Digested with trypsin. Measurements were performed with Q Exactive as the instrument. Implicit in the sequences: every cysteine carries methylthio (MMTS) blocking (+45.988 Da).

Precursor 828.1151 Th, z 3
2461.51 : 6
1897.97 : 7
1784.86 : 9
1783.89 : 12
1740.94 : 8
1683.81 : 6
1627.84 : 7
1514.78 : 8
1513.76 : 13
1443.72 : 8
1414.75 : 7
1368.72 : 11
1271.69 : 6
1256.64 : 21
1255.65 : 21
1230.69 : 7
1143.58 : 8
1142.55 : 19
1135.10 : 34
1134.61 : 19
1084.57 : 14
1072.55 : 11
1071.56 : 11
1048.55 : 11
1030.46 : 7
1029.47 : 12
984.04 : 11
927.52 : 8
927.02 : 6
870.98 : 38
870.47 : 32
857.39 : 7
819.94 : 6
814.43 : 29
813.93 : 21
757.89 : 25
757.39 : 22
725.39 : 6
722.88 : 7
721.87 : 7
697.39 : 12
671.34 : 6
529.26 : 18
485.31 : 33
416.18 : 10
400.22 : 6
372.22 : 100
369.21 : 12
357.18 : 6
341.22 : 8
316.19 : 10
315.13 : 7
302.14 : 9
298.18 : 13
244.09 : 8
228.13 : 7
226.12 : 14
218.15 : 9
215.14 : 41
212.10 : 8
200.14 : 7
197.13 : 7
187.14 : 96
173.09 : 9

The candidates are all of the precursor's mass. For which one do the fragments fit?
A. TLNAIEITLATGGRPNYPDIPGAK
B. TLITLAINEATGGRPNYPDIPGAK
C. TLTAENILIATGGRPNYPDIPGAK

The answer is C, TLTAENILIATGGRPNYPDIPGAK.

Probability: 99%
Peak labels:
m/z 173.09: int. TA
m/z 187.14: a2
m/z 197.13: b2-H2O
m/z 200.14: y2-H2O
m/z 212.10: int. PN
m/z 215.14: b2
m/z 218.15: y2
m/z 226.12: int. PGA
m/z 228.13: int. NI
m/z 244.09: int. EN
m/z 298.18: b3-H2O
m/z 302.14: int. TAE
m/z 315.13: int. AEN
m/z 316.19: b3
m/z 341.22: int. NIL
m/z 357.18: int. ENI
m/z 369.21: b4-H2O
m/z 372.22: y4
m/z 416.18: int. TAEN
m/z 485.31: y5
m/z 671.34: y13++
m/z 697.39: y7
m/z 721.87: y14++
m/z 757.39: y15++
m/z 757.89: y15++ isotope
m/z 813.93: y16++
m/z 814.43: y16++ isotope
m/z 870.47: y17++
m/z 870.98: y17++ isotope
m/z 927.02: y18++
m/z 927.52: y18++ isotope
m/z 984.04: y19++
m/z 1048.55: y20++
m/z 1071.56: y10
m/z 1072.55: y10 isotope
m/z 1134.61: y22++
m/z 1135.10: y22++ isotope
m/z 1513.76: y15